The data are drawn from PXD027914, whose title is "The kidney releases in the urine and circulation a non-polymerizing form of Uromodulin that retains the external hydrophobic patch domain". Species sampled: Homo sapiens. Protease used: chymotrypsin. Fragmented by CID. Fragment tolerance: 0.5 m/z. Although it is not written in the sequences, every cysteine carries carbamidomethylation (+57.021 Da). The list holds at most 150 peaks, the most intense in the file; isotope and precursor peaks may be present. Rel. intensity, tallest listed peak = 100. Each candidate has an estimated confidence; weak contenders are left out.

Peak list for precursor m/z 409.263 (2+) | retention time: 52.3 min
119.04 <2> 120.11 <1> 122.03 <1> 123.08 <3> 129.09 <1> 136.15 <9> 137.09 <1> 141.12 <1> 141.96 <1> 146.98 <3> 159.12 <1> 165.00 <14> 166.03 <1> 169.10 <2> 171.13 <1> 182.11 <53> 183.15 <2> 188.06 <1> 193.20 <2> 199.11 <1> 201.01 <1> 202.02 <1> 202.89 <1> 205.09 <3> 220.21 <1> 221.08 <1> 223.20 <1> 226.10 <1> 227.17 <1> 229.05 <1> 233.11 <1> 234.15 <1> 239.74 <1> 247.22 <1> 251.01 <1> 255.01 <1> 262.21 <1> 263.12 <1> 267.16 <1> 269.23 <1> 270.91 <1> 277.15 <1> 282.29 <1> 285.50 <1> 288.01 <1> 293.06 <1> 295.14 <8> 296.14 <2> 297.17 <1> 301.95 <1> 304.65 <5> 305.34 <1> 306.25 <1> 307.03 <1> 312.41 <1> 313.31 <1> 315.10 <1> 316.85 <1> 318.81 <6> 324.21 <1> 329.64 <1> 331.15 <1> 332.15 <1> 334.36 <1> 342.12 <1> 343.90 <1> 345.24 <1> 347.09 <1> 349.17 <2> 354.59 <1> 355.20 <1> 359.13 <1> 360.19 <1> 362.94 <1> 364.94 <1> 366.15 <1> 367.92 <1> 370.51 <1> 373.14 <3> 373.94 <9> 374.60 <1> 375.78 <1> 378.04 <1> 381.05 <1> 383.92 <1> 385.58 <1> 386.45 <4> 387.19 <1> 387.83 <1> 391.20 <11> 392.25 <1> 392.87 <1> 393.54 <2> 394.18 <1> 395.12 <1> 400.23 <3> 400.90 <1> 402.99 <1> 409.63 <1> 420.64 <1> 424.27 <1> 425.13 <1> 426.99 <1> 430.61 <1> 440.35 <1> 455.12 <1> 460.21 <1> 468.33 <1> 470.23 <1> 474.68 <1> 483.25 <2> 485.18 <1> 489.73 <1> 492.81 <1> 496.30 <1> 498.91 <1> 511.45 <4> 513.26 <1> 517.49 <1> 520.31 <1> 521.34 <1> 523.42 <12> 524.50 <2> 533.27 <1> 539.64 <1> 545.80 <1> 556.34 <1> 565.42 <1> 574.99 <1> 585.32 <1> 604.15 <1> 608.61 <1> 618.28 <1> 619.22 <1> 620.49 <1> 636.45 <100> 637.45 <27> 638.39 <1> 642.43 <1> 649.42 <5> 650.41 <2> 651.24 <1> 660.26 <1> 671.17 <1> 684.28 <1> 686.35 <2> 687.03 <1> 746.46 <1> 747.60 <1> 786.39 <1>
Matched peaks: 182.11 y1 +Y, 295.14 y2 +I, 649.42 y5 +KLL, 373.94 y6^2 +P, 169.10 b2 +AP, 523.42 b5 +KLL, 636.45 b6 +I, 318.81 b6^2, 165.00 y1-NH3, 391.20 y3-NH3, 400.23 prec-H2O^2, 136.15 imm. Y, 392.25 y3-NH3+i, 524.50 b5+i, 637.45 b6+i, 650.41 y5+i
Match: APKLLIY
Probability correct: 0.99
Mods: none
Elemental formula: C41H68N8O9
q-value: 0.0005
Observed mass: 816.511 Da
Residues the ladder does not order: K3-L5